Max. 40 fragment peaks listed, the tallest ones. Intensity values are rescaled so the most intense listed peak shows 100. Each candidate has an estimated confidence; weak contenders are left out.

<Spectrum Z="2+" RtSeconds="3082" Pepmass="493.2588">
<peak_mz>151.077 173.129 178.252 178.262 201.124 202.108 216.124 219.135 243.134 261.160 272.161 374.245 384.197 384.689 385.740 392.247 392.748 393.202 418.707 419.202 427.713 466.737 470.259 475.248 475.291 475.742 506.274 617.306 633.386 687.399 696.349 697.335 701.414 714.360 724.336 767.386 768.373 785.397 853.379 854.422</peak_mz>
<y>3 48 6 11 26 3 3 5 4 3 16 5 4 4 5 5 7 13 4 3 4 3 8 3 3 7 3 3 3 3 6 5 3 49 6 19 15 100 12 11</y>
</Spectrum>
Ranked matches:
#1 SLAPHFNSL (0.99)
Monoisotopic mass: 984.5029 Da
Precursor error: +0.2 ppm
Cleavages seen: 6 of 8
Taxon: Homo sapiens
Neutral mass: 984.503 Da
Annotated peaks:
| m/z | ion |
|---|---|
| 785.397 | y7 |
| 714.360 | y6 |
| 173.129 | a2 |
| 201.124 | b2 |
| 767.386 | b7 |
| 272.161 | b3 |
| 768.373 | y7-NH3 |
| 393.202 | y7^2 |
| 854.422 | b8 |
| 696.349 | y6-H2O |
| 697.335 | y6-NH3 |
| 219.135 | y2 |
| 427.713 | b8^2 |
| 384.197 | b7^2 |
| 418.707 | b8-H2O^2 |
| 384.689 | y7-NH3^2 |
| 617.306 | y5 |
| 419.202 | b8-NH3^2 |
| 506.274 | b5 |

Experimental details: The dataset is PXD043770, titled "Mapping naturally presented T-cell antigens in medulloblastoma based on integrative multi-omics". Sampled organism(s): Homo sapiens. Recorded for this sample: material: brain tumor tissue; clinical group: medulloblastoma; extract: HLA class I immunoprecipitation (W6/32). Note that the peptides were measured with no protease digestion. The instrument in this experiment was Orbitrap Fusion Lumos; ions were fragmented by CID.